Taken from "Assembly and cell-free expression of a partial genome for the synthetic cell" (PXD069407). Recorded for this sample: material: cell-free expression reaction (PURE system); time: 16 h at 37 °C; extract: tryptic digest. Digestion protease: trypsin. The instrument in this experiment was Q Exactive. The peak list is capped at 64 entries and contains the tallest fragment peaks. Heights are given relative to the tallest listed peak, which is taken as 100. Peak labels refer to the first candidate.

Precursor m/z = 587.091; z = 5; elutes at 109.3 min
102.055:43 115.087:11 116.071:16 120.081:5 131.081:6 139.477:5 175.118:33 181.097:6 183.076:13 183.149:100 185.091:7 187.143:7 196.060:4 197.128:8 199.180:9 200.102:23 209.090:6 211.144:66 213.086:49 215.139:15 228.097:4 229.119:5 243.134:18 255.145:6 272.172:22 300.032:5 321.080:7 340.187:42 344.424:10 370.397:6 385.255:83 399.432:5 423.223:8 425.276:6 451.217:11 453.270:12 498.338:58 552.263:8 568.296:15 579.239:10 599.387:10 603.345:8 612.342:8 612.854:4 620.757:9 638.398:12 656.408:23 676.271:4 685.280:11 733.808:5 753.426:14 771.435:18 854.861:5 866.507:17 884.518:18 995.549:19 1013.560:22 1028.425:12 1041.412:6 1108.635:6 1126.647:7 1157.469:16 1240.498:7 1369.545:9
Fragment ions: [(175.12, "y1"), (272.17, "y2"), (385.26, "y3"), (498.34, "y4"), (599.39, "y5"), (656.41, "y6"), (771.44, "y7"), (884.52, "y8"), (1013.56, "y9"), (1126.65, "y10"), (200.10, "b2"), (1157.47, "b8"), (579.24, "b8(2+)"), (1369.55, "b10"), (685.28, "b10(2+)"), (733.81, "b11(2+)"), (854.86, "b13(2+)"), (255.15, "y2-NH3"), (638.40, "y6-H2O"), (753.43, "y7-H2O"), (866.51, "y8-H2O"), (995.55, "y9-H2O"), (1108.64, "y10-H2O"), (603.35, "y11-H2O(2+)"), (183.08, "b2-NH3"), (676.27, "b10-H2O(2+)"), (183.15, "LP-CO internal"), (185.09, "PD-CO internal"), (187.14, "TL-CO internal"), (197.13, "TL-H2O internal"), (211.14, "LP internal"), (213.09, "PD internal"), (215.14, "TL internal"), (229.12, "DL internal"), (243.13, "LE internal"), (340.19, "PLE internal"), (423.22, "LPDP internal"), (425.28, "TLLP internal"), (453.27, "LEPL internal"), (552.26, "PDPLE internal"), (568.30, "PLEID internal"), (102.06, "imm(E)")]
First choice: AQC(gsh)LAHDLPDPLEPLEIDGTLLPR 80%
Observed mass: 2930.419 Da